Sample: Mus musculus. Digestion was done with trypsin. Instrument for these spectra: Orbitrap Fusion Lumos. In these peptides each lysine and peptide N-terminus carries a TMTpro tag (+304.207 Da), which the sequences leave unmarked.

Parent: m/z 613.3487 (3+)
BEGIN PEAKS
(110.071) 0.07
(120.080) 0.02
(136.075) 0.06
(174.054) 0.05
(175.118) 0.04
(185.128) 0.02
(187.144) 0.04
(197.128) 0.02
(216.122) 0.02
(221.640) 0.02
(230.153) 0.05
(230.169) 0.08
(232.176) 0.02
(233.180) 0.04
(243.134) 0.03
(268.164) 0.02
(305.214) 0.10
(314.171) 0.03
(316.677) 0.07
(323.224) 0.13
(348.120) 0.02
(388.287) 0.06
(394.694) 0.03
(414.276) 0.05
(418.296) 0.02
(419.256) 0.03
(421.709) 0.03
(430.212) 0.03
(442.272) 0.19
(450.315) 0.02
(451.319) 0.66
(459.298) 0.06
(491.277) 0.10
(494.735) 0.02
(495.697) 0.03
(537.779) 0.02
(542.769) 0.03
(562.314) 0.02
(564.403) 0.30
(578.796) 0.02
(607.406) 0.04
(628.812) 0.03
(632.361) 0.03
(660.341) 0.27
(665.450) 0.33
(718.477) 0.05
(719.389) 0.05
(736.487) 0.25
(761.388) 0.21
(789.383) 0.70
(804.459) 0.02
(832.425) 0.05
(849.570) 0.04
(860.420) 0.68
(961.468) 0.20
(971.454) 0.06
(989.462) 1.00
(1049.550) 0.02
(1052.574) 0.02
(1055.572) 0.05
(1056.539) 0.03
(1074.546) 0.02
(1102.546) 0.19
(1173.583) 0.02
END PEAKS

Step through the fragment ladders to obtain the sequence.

Precursor: m/z 613.3487; charge: 3+; neutral mass: 1837.024 Da.

y ladder as read from the C-terminus, with water plus a proton (19.018) as the base:
y1 451.319: +432.301 = K(+304.21)
y2 564.403: +113.084 = L/I
y3 665.450: +101.047 = T
y4 736.487: +71.037 = A
y5 849.570: +113.083 = L/I
From the last y ion to the whole peptide (MH+): 988.46 = a stretch of undetermined residues

The b ladder begins at 1.007 (a proton) and is read from the N-terminus:
b1 442.272: +441.265 = H with the terminal +304.21
b(n) 660.341: +218.069 = a gap that may be A + M(+15.99), or M + S (this step gives no order)
b(n) 789.383: +129.042 = E
b(n) 860.420: +71.037 = A
b(n) 989.462: +129.042 = E
b(n) 1102.546: +113.084 = L/I
b(n) 1173.583: +71.037 = A
Last b ion to whole peptide (MH+, less water): 646.44 = a stretch of undetermined residues

The steps fix H<218.069>EAELATLK, where a mass stands for residues that they leave open. Mass does not tell L from I, so L stands for either.

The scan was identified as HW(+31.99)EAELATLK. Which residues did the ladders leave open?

Gap 218.069 -> W(+31.99) (218.069)
The whole peptide comes to 1837.023 Da, against 1837.024 measured.

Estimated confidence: good
Labelled peaks:
110.071,immonium H
185.128,LA internal
221.640,b1++
243.134,EL internal
305.214,cleaved tag
314.171,AEL internal
348.120,W(+31.99)E internal
414.276,a1
421.709,b4-H2O++
442.272,b1
451.319,y1
542.769,b6-H2O++
564.403,y2
628.812,b8-H2O++
660.341,b2
665.450,y3
718.477,y4-H2O
736.487,y4
761.388,a3
789.383,b3
832.425,a4
849.570,y5
860.420,b4
961.468,a5
971.454,b5-H2O
989.462,b5
1074.546,a6
1102.546,b6
1173.583,b7